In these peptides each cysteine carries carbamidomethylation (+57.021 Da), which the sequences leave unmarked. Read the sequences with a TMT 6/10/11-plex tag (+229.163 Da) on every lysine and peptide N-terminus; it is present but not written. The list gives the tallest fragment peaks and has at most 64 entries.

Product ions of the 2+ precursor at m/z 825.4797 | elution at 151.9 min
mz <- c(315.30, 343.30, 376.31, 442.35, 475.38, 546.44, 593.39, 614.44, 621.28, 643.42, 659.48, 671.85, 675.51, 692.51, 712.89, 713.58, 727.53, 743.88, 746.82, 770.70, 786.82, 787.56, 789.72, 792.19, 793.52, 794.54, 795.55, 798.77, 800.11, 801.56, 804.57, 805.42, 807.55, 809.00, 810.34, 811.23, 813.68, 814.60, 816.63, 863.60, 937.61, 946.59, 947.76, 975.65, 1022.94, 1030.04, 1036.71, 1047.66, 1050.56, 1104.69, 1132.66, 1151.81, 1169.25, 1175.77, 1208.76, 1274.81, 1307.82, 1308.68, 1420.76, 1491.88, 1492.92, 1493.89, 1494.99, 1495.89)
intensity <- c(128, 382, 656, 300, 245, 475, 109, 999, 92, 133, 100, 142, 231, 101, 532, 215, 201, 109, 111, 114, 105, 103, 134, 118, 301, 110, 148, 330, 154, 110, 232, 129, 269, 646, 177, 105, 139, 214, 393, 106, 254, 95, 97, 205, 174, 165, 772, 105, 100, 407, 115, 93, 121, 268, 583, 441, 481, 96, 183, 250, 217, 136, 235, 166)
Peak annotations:
376.31,y1 +K
475.38,y2 +V
546.44,y3 +A
675.51,y4 +E
937.61,y6 +DF
1036.71,y7 +V
1151.81,y8 +D
1208.76,y9 +G
1307.82,y10 +V
343.30,b1 +L
442.35,b2 +V
614.44,b4 +GD
713.58,b5 +V
975.65,b7 +DF
1104.69,b8 +E
1175.77,b9 +A
1274.81,b10 +V
804.57,y5-H2O
315.30,a1
816.63,parent-H2O++
805.42,y5-H2O M+1
1308.68,y10 M+1
Likeliest peptide: LVGDVDFEAVK
ID confidence: confident
Modifications: only the fixed ones; Error: +0.4 ppm; Backbone bonds with an ion: 9 of 10; Protein's organism: Homo sapiens

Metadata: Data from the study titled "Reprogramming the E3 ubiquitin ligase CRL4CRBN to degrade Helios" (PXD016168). The sample was sourced from Homo sapiens. Sample details: run type: fraction series; strain: Jurkat; material: cells; health: T-cell acute lymphoblastic leukemia cell line; time: 4 hours; tmt channels: vehicle (DMSO) x3, ALV1 1 µM, ALV2 1 µM; fraction: 18. Enzyme used for proteolysis: trypsin. MS instrument: Orbitrap Fusion Lumos | fragmentation: CID. Fragments were measured at unit resolution, so match them within 0.5 m/z.